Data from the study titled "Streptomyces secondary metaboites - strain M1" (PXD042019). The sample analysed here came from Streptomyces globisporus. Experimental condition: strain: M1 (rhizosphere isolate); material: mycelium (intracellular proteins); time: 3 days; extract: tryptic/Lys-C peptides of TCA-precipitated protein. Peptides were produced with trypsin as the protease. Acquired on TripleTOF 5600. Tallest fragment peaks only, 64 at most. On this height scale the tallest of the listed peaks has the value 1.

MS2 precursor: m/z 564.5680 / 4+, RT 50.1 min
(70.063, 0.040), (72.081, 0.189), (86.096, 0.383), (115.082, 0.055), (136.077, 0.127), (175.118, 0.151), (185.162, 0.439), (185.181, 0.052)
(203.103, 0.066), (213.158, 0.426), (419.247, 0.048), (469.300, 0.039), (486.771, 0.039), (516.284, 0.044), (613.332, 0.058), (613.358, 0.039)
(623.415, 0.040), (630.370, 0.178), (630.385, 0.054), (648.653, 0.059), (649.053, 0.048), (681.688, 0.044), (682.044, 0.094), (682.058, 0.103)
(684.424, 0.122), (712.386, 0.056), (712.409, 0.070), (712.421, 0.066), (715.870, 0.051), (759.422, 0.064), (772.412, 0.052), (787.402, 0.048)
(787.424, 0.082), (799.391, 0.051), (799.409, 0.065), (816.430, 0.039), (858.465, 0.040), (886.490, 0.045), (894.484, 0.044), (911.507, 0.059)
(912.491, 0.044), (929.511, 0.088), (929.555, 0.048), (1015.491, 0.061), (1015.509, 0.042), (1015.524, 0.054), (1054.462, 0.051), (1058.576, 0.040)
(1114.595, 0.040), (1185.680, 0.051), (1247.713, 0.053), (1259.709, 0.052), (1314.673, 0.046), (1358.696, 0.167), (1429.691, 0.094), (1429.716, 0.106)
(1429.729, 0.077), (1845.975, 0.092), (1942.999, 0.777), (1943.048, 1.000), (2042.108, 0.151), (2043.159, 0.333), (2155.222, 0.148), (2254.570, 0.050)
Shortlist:
* VLVPADRIAYVEIGEPTTRR	probable
Elemental formula: C100H167N29O30; Error: -0.2 ppm; Backbone bonds with an ion: 8 of 19; Measured neutral mass: 2254.243 Da; Order not shown by the fragments: V1-L2, V3-V11, P16-T17, T18-R19
Marked peaks:
(70.063, 0.040) <P immonium>, (72.081, 0.189) <V immonium>, (86.096, 0.383) <L/I immonium>, (115.082, 0.055) <none>, (136.077, 0.127) <Y immonium>, (175.118, 0.151) <y(1)>, (185.162, 0.439) <a(2)>, (185.181, 0.052) <none>
(203.103, 0.066) <none>, (213.158, 0.426) <b(2)>, (419.247, 0.048) <none>, (469.300, 0.039) <none>, (486.771, 0.039) <none>, (516.284, 0.044) <y(4)-NH3>, (613.332, 0.058) <y(5)-NH3>, (613.358, 0.039) <none>
(623.415, 0.040) <none>, (630.370, 0.178) <y(5)>, (630.385, 0.054) <none>, (648.653, 0.059) <none>, (649.053, 0.048) <none>, (681.688, 0.044) <none>, (682.044, 0.094) <none>, (682.058, 0.103) <none>
(684.424, 0.122) <none>, (712.386, 0.056) <none>, (712.409, 0.070) <none>, (712.421, 0.066) <none>, (715.870, 0.051) <none>, (759.422, 0.064) <y(6)>, (772.412, 0.052) <none>, (787.402, 0.048) <none>
(787.424, 0.082) <none>, (799.391, 0.051) <none>, (799.409, 0.065) <y(7)-NH3>, (816.430, 0.039) <y(7)>, (858.465, 0.040) <none>, (886.490, 0.045) <none>, (894.484, 0.044) <none>, (911.507, 0.059) <y(8)-H2O>
(912.491, 0.044) <b(17)²⁺>, (929.511, 0.088) <y(8)>, (929.555, 0.048) <none>, (1015.491, 0.061) <none>, (1015.509, 0.042) <none>, (1015.524, 0.054) <none>, (1054.462, 0.051) <none>, (1058.576, 0.040) <y(9)>
(1114.595, 0.040) <none>, (1185.680, 0.051) <none>, (1247.713, 0.053) <none>, (1259.709, 0.052) <none>, (1314.673, 0.046) <none>, (1358.696, 0.167) <none>, (1429.691, 0.094) <none>, (1429.716, 0.106) <none>
(1429.729, 0.077) <none>, (1845.975, 0.092) <none>, (1942.999, 0.777) <none>, (1943.048, 1.000) <none>, (2042.108, 0.151) <none>, (2043.159, 0.333) <none>, (2155.222, 0.148) <none>, (2254.570, 0.050) <none>